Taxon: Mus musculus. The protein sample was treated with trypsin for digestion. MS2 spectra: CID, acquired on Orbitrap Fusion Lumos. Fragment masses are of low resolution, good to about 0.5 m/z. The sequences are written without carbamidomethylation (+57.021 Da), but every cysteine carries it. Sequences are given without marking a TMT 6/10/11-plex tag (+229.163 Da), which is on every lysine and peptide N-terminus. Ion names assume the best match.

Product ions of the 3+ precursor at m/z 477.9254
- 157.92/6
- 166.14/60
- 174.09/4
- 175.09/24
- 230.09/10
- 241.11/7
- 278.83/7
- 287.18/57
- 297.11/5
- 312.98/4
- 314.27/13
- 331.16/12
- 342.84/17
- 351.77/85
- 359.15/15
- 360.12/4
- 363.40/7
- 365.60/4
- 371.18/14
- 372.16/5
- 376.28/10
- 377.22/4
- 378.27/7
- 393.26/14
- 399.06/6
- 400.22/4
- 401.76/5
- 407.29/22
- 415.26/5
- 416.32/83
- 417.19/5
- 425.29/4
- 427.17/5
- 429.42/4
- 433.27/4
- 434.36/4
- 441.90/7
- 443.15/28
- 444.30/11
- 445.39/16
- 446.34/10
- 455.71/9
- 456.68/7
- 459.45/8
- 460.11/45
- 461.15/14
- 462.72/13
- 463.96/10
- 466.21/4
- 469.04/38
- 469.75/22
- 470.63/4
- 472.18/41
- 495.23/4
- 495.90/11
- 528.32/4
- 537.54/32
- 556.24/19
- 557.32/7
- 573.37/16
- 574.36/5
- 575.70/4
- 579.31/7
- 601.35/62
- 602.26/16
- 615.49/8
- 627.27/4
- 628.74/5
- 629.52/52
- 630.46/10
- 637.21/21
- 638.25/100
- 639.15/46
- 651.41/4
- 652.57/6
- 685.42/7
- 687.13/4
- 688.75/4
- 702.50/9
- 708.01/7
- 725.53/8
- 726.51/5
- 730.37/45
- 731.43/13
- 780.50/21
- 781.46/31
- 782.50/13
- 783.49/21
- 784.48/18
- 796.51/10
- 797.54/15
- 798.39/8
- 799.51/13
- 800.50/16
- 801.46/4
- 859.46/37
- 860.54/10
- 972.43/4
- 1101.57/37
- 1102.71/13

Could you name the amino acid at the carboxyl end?
Arginine, written R.

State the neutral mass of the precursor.
1430.754 Da, calculated as (m/z − 1.00728) × 3.

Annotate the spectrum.
y5²⁺ (351.77) | y6²⁺ (416.32) | b3 (601.35) | y2²⁺ (166.14) | y4²⁺ (287.18) | b8²⁺ (629.52) | y3 (460.11) | b4 (730.37) | b7 (1101.57) | b5 (859.46) | y8²⁺ (537.54) | y1 (175.09) | y6-H2O²⁺ (407.29) | y5-H2O²⁺ (342.84) | b3 13C (602.26) | y4 or a3 (573.37) | b1 (359.15) | y3 13C (461.15) | b4 13C (731.43) | b7 13C (1102.71) | y2 or a1 (331.16) | b5 13C (860.54) | y5 (702.50) | b6 (972.43) | b1 13C (360.12)

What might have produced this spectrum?
ELEEEIERR
How sure: high
Also possible: none

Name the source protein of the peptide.
Periplakin (Ppl, Q9R269), residues 896 to 904.

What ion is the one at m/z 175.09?
The peak at m/z 175.09 is assigned to y1, which represents the last residue (R), charge 1+.

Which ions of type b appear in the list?
b1, b3, b4, b5, b6, b7 and b8.

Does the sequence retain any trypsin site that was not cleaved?
1, namely after R8.